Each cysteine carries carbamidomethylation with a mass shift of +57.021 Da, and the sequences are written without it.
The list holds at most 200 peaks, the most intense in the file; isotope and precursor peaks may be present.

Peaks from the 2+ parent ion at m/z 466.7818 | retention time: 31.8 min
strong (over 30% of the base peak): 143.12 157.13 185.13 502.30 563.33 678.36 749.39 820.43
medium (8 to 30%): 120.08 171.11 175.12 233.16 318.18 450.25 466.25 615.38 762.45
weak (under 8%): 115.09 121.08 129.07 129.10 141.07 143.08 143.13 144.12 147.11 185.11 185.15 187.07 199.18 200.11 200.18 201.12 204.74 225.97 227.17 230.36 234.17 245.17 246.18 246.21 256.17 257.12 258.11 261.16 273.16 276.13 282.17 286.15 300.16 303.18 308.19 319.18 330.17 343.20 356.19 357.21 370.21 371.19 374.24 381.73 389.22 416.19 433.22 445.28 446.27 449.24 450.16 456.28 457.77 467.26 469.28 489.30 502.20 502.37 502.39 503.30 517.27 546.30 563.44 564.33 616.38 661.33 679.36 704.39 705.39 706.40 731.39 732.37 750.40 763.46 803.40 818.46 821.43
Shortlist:
1. GIFIGAQVK (99%)
Formula: C44H73N11O11
Precursor error: -0.1 ppm
Bond coverage: 7 of 8
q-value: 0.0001
Measured neutral mass: 931.549 Da
Order not shown by the fragments: G1-I2
Ions assigned:
120.08  imm F
121.08  imm F isotope
129.10  y1-18
143.12  a2
144.12  a2 isotope
147.11  y1
171.11  b2
246.18  y2
257.12  int. GAQ
308.19  y6(2+)
318.18  b3
319.18  b3 isotope
356.19  int. GAQV
357.21  y3-17
374.24  y3
381.73  y7(2+)
389.22  int. FIGA
445.28  y4
457.77  precursor-18(2+)
502.30  y5
503.30  y5 isotope
615.38  y6
616.38  y6 isotope
762.45  y7
763.46  y7 isotope
Likely also present: LAADIFQR, charge 2, m/z 467.26; its peaks: y1 175.12, b2 185.13, b3 256.17, y2 303.18, b4 371.19, y3 450.25, y4 563.33, y5 678.36, y6 749.39, y7 820.43

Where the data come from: Sample species: Scophthalmus maximus. The sample: material: liver lipid droplets; time: 48 hours post-injection; treatment: PBS injection (control). Proteins were digested with trypsin. Instrument: Q Exactive HF; fragmentation: HCD.